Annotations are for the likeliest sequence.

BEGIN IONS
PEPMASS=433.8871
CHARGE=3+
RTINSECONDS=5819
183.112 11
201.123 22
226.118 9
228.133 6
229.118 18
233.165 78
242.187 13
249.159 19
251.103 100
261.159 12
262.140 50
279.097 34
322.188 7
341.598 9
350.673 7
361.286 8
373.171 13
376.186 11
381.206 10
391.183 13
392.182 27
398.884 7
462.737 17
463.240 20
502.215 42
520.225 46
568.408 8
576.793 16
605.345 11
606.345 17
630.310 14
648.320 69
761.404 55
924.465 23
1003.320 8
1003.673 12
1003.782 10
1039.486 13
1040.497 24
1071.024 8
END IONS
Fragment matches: 262.140 = y2 +DK | 391.183 = y3 +E | 520.225 = y4 +E | 648.320 = y5 +K | 761.404 = y6 +L | 381.206 = y6^2 | 924.465 = y7 +Y | 462.737 = y7^2 | 1039.486 = y8 +D | 576.793 = y9^2 +L | 261.159 = b2 +FL | 376.186 = b3 +D | 373.171 = y3-18 | 502.215 = y4-18 | 630.310 = y5-18 | 233.165 = a2 | 201.123 = LD-28 internal | 229.118 = LD internal | 242.187 = LK internal | 251.103 = DY-28 internal | 279.097 = DY internal | 392.182 = LDY internal | 463.240 = y7^2 M+1
What it could be:
  FLDYLKEEDK	99%
PTMs: none; Explained intensity: 80%; Source protein: Fructose-1,6-bisphosphatase class 1 (fbp, Q8KFG8); Observed mass: 1298.639 Da

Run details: The specimen is from Chlorobaculum tepidum TLS. Experimental condition: material: whole cell lysate; time: 40 hours post incubation. Protease used: trypsin. For these spectra the fragmentation method was HCD.